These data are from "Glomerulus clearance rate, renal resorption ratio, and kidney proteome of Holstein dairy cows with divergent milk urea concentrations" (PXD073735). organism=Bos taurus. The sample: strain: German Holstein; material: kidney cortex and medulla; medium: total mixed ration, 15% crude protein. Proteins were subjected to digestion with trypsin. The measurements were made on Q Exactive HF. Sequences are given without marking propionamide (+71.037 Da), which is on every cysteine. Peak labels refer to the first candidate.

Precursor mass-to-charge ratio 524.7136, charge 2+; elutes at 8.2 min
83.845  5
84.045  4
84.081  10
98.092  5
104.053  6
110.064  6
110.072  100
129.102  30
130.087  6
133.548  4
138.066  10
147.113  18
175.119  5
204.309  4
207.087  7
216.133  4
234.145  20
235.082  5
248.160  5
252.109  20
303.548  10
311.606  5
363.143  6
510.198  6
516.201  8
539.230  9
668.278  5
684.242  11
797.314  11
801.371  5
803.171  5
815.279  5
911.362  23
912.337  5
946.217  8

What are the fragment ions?
84.045 [imm. E-H2O]; 84.081 [imm. K-NH3]; 104.053 [imm. M]; 110.072 [imm. H]; 129.102 [y1-H2O]; 130.087 [y1-NH3]; 147.113 [y1]; 216.133 [y2-H2O]; 234.145 [y2]; 235.082 [b2-NH3]; 252.109 [b2]; 363.143 [b3-H2O]; 510.198 [b4]; 516.201 [precursor-NH3^2]; 539.230 [y4]; 668.278 [y5]; 684.242 [b5]; 797.314 [y6]; 815.279 [b6]; 911.362 [y7]

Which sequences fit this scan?
HNEECMSK (prob. 99%)

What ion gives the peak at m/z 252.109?
The peak at m/z 252.109 belongs to b2, i.e. the first 2 residues (HN), charge 1+.